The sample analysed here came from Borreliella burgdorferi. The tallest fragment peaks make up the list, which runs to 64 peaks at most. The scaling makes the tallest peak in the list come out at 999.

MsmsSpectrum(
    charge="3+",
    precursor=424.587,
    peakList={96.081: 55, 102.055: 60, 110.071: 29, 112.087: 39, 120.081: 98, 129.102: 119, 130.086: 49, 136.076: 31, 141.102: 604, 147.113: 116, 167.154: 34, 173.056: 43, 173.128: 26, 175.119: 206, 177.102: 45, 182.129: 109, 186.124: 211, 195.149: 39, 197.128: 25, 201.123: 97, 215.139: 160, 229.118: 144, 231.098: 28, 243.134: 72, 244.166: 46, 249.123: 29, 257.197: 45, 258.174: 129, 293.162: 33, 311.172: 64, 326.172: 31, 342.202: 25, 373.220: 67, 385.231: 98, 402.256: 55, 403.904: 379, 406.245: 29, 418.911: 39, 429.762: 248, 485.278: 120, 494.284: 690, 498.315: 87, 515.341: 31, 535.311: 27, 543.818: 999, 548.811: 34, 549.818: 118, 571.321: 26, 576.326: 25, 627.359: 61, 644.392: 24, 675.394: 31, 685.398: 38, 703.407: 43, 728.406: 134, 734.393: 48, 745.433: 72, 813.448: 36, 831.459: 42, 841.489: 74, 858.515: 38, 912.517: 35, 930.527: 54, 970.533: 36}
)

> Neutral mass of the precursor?
First m/z − 1.00728, then × 3: 1270.739 Da.

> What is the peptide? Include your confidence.
#1 KGVEIRVVN(deam)EK - probable, 90%

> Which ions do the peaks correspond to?
102.055 imm E, 112.087 imm R-NH3, 129.102 y1-H2O, 130.086 y1-NH3, 147.113 y1, 186.124 b2, 201.123 internal VE-CO, 215.139 internal EI-CO, 229.118 internal VE, 243.134 internal EI, 257.197 a3, 342.202 internal VEI, 373.220 y6²⁺, 418.911 prec-NH3³⁺, 429.762 y7²⁺, 485.278 y8-H2O²⁺, 494.284 y8²⁺, 498.315 internal VEIR, 535.311 y9-NH3²⁺, 543.818 y9²⁺, 571.321 y5-H2O, 728.406 y6-NH3, 745.433 y6, 841.489 y7-NH3, 858.515 y7, 970.533 y8-NH3

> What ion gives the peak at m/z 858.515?
Peak at m/z 858.515, assigned y7: the last 7 residues (IRVVNEK), charge 1+.